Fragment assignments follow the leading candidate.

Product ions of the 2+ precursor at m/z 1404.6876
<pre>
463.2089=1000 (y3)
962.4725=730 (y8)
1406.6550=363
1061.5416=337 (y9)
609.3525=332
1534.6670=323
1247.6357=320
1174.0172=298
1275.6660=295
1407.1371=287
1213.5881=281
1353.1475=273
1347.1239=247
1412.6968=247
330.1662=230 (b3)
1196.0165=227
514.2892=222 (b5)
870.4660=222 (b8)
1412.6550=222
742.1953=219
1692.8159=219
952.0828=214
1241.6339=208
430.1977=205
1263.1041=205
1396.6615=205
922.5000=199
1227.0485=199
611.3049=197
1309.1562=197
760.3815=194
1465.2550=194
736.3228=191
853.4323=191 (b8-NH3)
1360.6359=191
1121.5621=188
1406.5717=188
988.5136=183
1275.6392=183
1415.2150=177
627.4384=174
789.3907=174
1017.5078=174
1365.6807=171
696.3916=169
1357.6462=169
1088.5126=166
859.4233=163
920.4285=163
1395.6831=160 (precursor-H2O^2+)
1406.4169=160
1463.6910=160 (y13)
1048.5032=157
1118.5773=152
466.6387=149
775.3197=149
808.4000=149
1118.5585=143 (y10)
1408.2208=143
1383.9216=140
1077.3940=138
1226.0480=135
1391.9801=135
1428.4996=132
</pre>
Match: LTDLAINEYQLATDEGVGTDLIQC(cam)R
Posterior probability: 90%
Alternative assignments: none
Elemental formula: C119H194N32O44S
Calculated monoisotopic mass: 2807.3647 Da
Precursor error: -1.5 ppm
Matched intensity: 24%
Backbone bonds with an ion: 8 of 24
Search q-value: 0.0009
Measured neutral mass: 2807.361 Da
Order taken from the database: L1-D3, L4-A5, I6-E8, Y9-A12, T13-E15, G18-I22, Q23-R25

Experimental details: The sample under study is from Adineta vaga. Experimental condition: material: whole animal soluble protein extract. Protease used: trypsin. Instrument | timsTOF Pro.